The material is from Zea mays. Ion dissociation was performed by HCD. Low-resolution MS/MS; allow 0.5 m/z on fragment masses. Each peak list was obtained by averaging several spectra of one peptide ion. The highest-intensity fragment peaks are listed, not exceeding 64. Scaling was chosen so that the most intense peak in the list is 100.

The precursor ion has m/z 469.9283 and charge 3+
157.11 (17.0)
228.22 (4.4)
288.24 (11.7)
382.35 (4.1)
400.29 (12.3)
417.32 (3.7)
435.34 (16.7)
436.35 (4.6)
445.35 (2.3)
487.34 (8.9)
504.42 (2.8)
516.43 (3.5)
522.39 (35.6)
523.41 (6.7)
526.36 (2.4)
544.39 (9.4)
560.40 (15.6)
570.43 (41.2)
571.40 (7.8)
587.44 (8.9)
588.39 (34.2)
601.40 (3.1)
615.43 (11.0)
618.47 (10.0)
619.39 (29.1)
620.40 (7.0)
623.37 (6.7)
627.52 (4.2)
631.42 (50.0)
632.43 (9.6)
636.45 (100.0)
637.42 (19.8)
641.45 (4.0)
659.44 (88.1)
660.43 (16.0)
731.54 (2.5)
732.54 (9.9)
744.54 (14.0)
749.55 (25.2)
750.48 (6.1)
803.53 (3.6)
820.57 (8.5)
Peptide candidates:
* RGVSSTAINSFIR	secure, 99%
Cleavages seen: 7 of 12; Order taken from the database: R1-S4, S5-T6, I12-R13
Peak assignments: 157.11: b3^2 or y1-18, 288.24: y2, 382.35: b4-18, 400.29: b4, 417.32: y3-18, 435.34: y3, 436.35: y3 iso1, 487.34: b5 or b10^2, 504.42: y4-18, 522.39: y4, 523.41: y4 iso1, 570.43: b6-18, 588.39: b6, 619.39: y5-17, 620.40: y5-17 iso1, 636.45: y5, 637.42: y5 iso1, 641.45: b7-18, 659.44: b7, 660.43: b7 iso1, 731.54: y6-18, 749.55: y6, 750.48: y6 iso1, 803.53: y7-17, 820.57: y7